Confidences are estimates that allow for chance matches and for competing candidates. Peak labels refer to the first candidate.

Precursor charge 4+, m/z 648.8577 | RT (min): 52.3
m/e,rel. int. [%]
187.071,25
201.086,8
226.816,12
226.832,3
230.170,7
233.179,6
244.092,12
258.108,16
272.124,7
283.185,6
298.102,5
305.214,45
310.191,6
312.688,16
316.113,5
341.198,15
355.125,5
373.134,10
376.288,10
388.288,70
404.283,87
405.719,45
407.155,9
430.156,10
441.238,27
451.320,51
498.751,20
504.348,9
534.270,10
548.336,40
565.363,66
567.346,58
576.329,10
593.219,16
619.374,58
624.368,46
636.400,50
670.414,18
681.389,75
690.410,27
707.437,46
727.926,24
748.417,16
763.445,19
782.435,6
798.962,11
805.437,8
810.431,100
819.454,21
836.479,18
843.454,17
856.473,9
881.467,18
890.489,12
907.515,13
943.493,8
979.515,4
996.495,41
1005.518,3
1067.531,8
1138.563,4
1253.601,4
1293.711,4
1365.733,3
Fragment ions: y1 +K[+304.2071] 451.320, y2 +N 565.363, y2^2 283.185, y3 +A 636.400, y4 +A 707.437, y5 +E 836.479, y6 +A 907.515, y7^2 +K[+304.2071] 670.414, y8^2 +D 727.926, y9^2 +A 763.445, y10^2 +A 798.962, y11^2 +D 856.473, b1 +[+304.2071]-V 404.283, b2 +Y 567.346, b3 +G 624.368, b4 +G 681.389, b5 +E 810.431, b6 +A 881.467, b7 +D 996.495, b8 +A 1067.531, b9 +A 1138.563, b10 +D 1253.601, b11^2 +K[+304.2071] 843.454, b13^2 +AE 943.493, y2-NH3 548.336, y3-NH3 619.374, y3-NH3^2 310.191, y4-NH3 690.410, y5-NH3 819.454, y6-NH3 890.489, b15-H2O^2 1005.518, a1 376.288, a5 782.435, GE internal 187.071, EA internal 201.086, GGE internal 244.092, GEA internal 258.108, AEA internal 272.124, EAD-H2O internal 298.102, EAD internal 316.113, GEAD internal 373.134, YGGE internal 407.155, K[+304.2071]A internal 504.348, DK[+304.2071]AE internal 748.417, tag ion 305.214
Assignment: [+304.2071]-VYGGEADAADK[+304.2071]AEAANK[+304.2071] (secure, 99%)
Calculated monoisotopic mass: 2591.4013 Da | Share of listed intensity explained: 80% | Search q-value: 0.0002 | Residues the ladder does not order: none

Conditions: Proteins were proteolysed with trypsin. Instrument = Orbitrap Fusion Lumos.